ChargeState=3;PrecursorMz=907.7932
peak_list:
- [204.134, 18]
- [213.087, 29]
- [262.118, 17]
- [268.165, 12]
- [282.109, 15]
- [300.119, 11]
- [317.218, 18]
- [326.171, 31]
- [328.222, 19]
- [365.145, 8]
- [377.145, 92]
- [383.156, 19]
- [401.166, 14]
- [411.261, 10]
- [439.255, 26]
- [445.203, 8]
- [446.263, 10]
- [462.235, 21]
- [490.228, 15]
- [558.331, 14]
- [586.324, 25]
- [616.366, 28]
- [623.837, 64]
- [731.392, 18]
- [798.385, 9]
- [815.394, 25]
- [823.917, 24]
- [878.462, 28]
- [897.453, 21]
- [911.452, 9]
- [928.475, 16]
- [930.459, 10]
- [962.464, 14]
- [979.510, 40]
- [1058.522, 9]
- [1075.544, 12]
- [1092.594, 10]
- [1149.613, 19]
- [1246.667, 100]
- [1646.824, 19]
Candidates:
* FNDIPDLLFPDSTPGLTFDGLELGK (confidence 0.99)
Modified residues: none; Calculated monoisotopic mass: 2720.3585 Da; Explained intensity: 88%; Bonds covered: 16 of 24; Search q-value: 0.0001; From protein: Transferrin-like domain-containing protein (PSYICH_LOCUS2989, A0A9P0G9J0); Position in protein: 653-677; Species: Psylliodes chrysocephalus
What each peak is:
y2	204.134
internal PD	213.087
b2	262.118
internal PGL	268.165
internal PDS-H2O	282.109
internal PDS	300.119
y3	317.218
internal DIP	326.171
b3	377.145
internal PDST	401.166
internal IPDL	439.255
y4	446.263
a4	462.235
b4	490.228
internal PDLLF	586.324
y6	616.366
y12++	623.837
y7	731.392
b7	815.394
y16++	823.917
y8	878.462
y17++	897.453
b8-NH3	911.452
b8	928.475
y9	979.510
b9-NH3	1058.522
b9	1075.544
y10	1092.594
y11	1149.613
y12	1246.667
y16	1646.824

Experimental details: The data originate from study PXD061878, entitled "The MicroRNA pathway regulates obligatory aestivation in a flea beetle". This sample is of Psylliodes chrysocephalus origin. Recorded for this sample: material: whole body, adult females (pool of 4). The protease here was trypsin. Run on Q Exactive, fragmented with HCD.